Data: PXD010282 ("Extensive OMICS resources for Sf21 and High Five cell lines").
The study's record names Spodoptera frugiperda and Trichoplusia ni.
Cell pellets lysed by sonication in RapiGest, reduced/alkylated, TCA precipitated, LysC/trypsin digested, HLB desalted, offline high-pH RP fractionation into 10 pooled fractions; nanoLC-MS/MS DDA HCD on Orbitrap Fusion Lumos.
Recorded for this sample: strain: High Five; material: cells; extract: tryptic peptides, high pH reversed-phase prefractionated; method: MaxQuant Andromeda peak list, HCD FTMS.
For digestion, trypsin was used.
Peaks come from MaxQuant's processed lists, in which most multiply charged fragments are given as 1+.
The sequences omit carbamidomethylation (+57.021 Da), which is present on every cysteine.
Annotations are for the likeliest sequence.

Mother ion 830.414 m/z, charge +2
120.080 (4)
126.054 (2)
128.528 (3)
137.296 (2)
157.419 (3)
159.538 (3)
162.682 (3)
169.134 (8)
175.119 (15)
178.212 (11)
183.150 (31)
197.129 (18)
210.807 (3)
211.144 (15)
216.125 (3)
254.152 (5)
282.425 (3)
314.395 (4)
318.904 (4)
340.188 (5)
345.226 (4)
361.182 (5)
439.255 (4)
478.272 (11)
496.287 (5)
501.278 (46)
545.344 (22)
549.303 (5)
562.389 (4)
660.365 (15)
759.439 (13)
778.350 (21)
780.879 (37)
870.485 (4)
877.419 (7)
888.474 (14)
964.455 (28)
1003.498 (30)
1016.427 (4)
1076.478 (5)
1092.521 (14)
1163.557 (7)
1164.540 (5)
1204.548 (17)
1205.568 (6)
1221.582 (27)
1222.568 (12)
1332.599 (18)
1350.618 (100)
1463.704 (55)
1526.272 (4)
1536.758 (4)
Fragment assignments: 175.119 [y1], 345.226 [y3], 545.344 [y5], 660.365 [y6], 759.439 [y7], 888.474 [y8], 1003.498 [y9], 1221.582 [y10], 1350.618 [y11], 1463.704 [y12], 780.879 [y13(2+)], 197.129 [b2], 439.255 [b4], 1204.548 [y10-NH3], 1332.599 [y11-H2O], 169.134 [a2], 183.150 [int(PI-CO)], 211.144 [int(PI)], 340.188 [int(PIE)]
Best hit: VPIEW(+31.99)DEVDVTAVR, probability 90%
Molecular formula: C73H114N18O26